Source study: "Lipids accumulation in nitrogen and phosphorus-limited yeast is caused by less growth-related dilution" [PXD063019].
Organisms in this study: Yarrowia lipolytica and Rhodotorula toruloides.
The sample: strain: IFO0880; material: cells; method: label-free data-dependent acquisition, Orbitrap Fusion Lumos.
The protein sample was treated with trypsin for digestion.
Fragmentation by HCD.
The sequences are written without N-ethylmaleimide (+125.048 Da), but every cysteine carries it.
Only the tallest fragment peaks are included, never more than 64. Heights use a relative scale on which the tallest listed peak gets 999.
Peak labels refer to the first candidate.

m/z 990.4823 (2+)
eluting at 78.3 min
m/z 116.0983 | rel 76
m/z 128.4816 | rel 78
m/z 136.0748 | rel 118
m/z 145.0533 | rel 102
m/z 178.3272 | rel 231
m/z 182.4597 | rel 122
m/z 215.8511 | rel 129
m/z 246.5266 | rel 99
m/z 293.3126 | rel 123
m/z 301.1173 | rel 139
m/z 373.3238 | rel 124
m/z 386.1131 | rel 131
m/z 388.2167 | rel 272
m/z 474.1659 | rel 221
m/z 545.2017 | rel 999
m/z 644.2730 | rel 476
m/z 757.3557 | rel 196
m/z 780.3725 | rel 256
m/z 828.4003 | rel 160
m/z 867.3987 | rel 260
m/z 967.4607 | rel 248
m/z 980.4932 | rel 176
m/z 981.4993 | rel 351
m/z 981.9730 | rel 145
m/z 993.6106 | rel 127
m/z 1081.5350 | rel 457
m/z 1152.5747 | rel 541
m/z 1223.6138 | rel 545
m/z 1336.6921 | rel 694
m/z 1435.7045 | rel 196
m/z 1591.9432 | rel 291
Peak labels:
780.3725: y6
867.3987: y7
980.4932: y8
1081.5350: y9
1152.5747: y10
1223.6138: y11
1336.6921: y12
474.1659: b4
545.2017: b5
644.2730: b6
757.3557: b7
828.4003: b8
981.9730: precursor-17^2
Candidates:
- [Acetyl]-MDANAVLAATLSPNHQER (very strong, 99%)
Modified residues: acetylation on the N-terminus; Calculated monoisotopic mass: 1978.9531 Da; Mass error: -1.5 ppm; Explained intensity: 63%; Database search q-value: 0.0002